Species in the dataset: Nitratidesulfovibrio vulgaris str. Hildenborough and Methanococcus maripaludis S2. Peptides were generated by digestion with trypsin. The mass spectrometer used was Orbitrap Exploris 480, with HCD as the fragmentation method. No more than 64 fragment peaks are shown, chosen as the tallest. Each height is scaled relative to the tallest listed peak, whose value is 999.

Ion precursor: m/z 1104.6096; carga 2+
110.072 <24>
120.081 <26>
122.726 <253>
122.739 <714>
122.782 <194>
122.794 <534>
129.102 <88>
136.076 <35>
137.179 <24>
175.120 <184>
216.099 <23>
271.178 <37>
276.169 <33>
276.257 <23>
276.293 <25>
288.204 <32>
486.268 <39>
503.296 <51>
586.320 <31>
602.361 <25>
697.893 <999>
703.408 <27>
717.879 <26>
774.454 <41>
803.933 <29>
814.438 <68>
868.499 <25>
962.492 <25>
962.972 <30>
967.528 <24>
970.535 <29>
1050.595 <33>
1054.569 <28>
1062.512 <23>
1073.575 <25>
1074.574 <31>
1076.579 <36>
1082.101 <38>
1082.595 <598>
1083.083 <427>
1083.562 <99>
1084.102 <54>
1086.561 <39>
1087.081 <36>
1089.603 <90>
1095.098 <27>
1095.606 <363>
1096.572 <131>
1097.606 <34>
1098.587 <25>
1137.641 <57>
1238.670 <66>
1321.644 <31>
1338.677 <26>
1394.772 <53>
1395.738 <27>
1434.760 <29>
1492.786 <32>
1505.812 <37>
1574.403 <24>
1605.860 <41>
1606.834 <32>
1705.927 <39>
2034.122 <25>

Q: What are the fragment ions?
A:
  175.120 y1
  288.204 y2
  503.296 y4
  602.361 y5
  703.408 y6
  774.454 y7
  1050.595 y9
  1137.641 y10
  1238.670 y11
  1394.772 y12
  697.893 y12²⁺
  868.499 y15²⁺
  586.320 b6
  814.438 b8
  970.535 b9
  1434.760 b13
  717.879 b13²⁺
  1505.812 b14
  1606.834 b15
  803.933 b15²⁺
  1705.927 b16
  2034.122 b19
  271.178 y2-NH3
  486.268 y4-NH3
  1492.786 y13-NH3
  1605.860 y14-NH3
  967.528 y17-NH3²⁺
  1054.569 b10-NH3
  1095.606 precursor-H2O²⁺
  136.076 imm(Y)

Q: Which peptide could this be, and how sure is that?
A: TGVSQLLDRTSYLATVSQLR
Confidence: 99%

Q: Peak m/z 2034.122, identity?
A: What appears at m/z 2034.122 is b19, namely the first 19 residues (TGVSQLLDRTSYLATVSQL), charge 1+.

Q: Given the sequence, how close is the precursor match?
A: The error is +6.2 ppm, given a calculated m/z of 1104.6028.